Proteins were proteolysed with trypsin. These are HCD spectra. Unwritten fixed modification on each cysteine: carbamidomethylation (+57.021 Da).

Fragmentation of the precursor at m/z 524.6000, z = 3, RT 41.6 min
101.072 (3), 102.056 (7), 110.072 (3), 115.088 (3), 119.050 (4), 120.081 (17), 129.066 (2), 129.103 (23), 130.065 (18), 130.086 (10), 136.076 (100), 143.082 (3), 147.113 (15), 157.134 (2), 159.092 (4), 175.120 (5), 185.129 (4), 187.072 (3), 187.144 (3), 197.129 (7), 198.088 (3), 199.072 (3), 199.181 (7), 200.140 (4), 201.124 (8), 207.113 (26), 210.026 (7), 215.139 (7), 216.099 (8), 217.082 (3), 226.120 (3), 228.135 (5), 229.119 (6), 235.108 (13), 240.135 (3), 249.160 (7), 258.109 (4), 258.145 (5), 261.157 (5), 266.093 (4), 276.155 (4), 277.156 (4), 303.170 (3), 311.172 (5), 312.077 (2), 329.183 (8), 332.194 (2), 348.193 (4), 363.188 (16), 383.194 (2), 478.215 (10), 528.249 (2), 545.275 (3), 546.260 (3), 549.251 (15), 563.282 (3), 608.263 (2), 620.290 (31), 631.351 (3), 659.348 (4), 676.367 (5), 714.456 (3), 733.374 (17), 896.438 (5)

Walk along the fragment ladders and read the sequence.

For the precursor at m/z 524.6000 in charge state 3+, the neutral mass is 1570.778 Da.

y ions: C-terminus first, starting mass water plus a proton (19.018):
y1 147.113: +128.095 = K
y2 276.155: +129.042 = E
y3 363.188: +87.033 = S
y4 478.215: +115.027 = D
y5 549.251: +71.036 = A
y6 620.290: +71.039 = A
y7 733.374: +113.084 = L/I
y8 896.438: +163.064 = Y
From: last y ion; to: whole peptide (MH+); difference: 675.35 = unidentified residues

b series, read from the N-terminus, beginning at a proton (1.007):
b2 235.108: +234.101 = a gap, perhaps A + Y, or F + S, or H + P
b3 348.193: +113.085 = L/I
b5 563.282: +215.089 = a gap, perhaps N + T, or Q + S
b6 676.367: +113.085 = L/I

Together the steps give <234.101>L<215.089>LYLAADSEK, with each open stretch written as its mass. Mass does not tell L from I, so L stands for either.

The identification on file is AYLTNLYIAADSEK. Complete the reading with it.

The gap of 234.101 is AY, calculated 234.100.
The gap of 215.089 is TN, calculated 215.091.
Whole peptide: calculated 1570.788 Da, measured 1570.778.

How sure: probable
Peak annotations:
102.056: E immonium
115.088: int AA-CO
129.103: y1-H2O
130.086: y1-NH3
136.076: Y immonium
143.082: int AA
147.113: y1
157.134: int IA-CO
185.129: int IA
187.072: int AD
187.144: int LT-CO
197.129: int LT-H2O
198.088: int TN-H2O
199.072: int SE-H2O
200.140: int NL-CO
207.113: a2
215.139: int LT
216.099: int TN
217.082: int SE
228.135: int NL
235.108: b2
249.160: int YL-CO
258.109: int AAD
258.145: y2-H2O
276.155: y2
277.156: int YL
311.172: int LTN-H2O
329.183: int LTN
348.193: b3
363.188: y3
478.215: y4
545.275: b5-H2O
546.260: b5-NH3
549.251: y5
563.282: b5
620.290: y6
659.348: b6-NH3
676.367: b6
733.374: y7
896.438: y8